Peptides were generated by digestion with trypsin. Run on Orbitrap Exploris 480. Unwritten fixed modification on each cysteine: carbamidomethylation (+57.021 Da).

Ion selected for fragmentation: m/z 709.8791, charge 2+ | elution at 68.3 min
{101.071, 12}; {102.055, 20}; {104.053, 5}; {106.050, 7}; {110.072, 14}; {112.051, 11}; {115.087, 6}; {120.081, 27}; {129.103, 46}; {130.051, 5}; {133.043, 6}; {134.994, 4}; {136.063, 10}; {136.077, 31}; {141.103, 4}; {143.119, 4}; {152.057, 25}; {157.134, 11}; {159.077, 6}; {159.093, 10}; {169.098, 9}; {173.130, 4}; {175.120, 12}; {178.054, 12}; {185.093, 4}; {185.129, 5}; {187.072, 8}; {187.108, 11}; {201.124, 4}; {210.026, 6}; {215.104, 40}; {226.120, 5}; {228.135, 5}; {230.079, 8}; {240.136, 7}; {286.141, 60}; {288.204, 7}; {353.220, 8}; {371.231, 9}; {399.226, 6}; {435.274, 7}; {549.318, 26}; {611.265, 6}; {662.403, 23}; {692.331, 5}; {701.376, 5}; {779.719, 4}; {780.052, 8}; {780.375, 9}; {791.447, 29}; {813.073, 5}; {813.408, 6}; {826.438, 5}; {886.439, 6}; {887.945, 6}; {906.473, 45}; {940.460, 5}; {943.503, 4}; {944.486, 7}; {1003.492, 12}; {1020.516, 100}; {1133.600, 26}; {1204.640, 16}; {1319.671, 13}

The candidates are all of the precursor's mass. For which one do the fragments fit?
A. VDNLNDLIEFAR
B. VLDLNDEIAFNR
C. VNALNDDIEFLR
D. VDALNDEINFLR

Pick D, VDALNDEINFLR. Matching the b and y ions to the spectrum gives 4 for A, 2 for B, 4 for C and 14 for D.

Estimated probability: 99%
Peaks accounted for: y(8) = 1020.52, b(3) = 286.14, y(7) = 906.47, b(2) = 215.10, y(6) = 791.45, imm(F) = 120.08, y(4) = 549.32, y(9) = 1133.60, y(5) = 662.40, imm(E) = 102.06, y(10) = 1204.64, y(11) = 1319.67, y(8)-NH3 = 1003.49, y(1) = 175.12, internal-AL-CO = 157.13, a(2) = 187.11, a(4) = 371.23, internal-ND = 230.08, internal-DA = 187.07, y(2) = 288.20, y(3) = 435.27, internal-DA-CO = 159.08, b(6)-NH3 = 611.27, b(4) = 399.23, internal-AL = 185.13, internal-LN = 228.14